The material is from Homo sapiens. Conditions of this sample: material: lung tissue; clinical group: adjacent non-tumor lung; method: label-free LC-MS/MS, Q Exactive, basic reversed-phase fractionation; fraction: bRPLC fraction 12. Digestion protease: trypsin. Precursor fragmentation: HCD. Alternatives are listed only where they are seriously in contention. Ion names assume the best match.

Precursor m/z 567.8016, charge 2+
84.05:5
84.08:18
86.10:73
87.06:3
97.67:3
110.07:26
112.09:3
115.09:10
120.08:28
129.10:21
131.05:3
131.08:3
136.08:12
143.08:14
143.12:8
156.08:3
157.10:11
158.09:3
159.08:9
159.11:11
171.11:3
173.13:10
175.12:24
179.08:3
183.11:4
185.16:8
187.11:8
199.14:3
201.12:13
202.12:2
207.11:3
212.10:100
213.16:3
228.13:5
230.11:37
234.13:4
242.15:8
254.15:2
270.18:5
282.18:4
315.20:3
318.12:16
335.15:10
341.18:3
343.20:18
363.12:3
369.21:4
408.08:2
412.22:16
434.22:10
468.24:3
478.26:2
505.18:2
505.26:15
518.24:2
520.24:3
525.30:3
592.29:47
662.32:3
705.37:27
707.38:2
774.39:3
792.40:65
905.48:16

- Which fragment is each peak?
  175.12 y1+; 335.15 y2+; 434.22 y3+; 505.26 y4+; 592.29 y5+; 705.37 y6+; 792.40 y7+; 905.48 y8+; 131.05 b1+; 230.11 b2+; 343.20 b3+; 158.09 y1-NH3+; 318.12 y2-NH3+; 774.39 y7-H2O+; 212.10 b2-H2O+; 412.22 b4-H2O+; 525.30 b5-H2O+; 202.12 a2+; 315.20 a3+; 131.08 SA-CO internal; 143.12 AV-CO internal; 159.08 SA internal; 171.11 AV internal; 173.13 LS-CO internal; 183.11 LS-H2O internal; 185.16 VL-CO internal; 201.12 LS internal; 213.16 VL internal; 86.10 immonium L/I; 112.09 immonium R-NH3

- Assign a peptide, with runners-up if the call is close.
  [+43.0058]-SVLSLSAVC[+57.0215]R
Assignment confidence: 99%
Alternatives: n/a